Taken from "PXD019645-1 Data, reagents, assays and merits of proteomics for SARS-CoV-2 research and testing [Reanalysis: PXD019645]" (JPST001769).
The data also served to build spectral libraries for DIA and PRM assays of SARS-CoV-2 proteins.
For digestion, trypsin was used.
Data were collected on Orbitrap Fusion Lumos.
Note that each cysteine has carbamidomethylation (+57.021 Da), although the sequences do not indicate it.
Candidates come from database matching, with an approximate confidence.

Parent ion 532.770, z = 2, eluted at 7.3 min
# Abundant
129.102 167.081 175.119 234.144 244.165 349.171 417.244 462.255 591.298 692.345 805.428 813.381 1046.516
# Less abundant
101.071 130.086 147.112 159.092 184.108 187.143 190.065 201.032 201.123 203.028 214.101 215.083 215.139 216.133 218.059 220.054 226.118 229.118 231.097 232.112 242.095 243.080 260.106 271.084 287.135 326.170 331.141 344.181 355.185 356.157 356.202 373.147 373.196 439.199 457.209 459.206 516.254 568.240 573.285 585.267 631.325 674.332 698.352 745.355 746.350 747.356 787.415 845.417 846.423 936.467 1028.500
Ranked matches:
  QMLTEIDSK - very strong, 99%
Modified residues: none | Formula: C44H77N11O17S | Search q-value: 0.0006 | Neutral mass: 1063.525 Da
Explained peaks:
147.112,y1
234.144,y2
349.171,y3
462.255,y4
591.298,y5
692.345,y6
805.428,y7
936.467,y8
260.106,b2
129.102,y1-H2O
130.086,y1-NH3
216.133,y2-H2O
573.285,y5-H2O
674.332,y6-H2O
787.415,y7-H2O
242.095,b2-H2O
243.080,b2-NH3
457.209,b4-NH3
585.267,b5-H2O
698.352,b6-H2O
813.381,b7-H2O
101.071,a1
232.112,a2
187.143,internal LT-CO
201.123,internal ID-CO
215.139,internal LT
229.118,internal ID
231.097,internal TE
326.170,internal LTE-H2O
344.181,internal LTE
459.206,internal TEID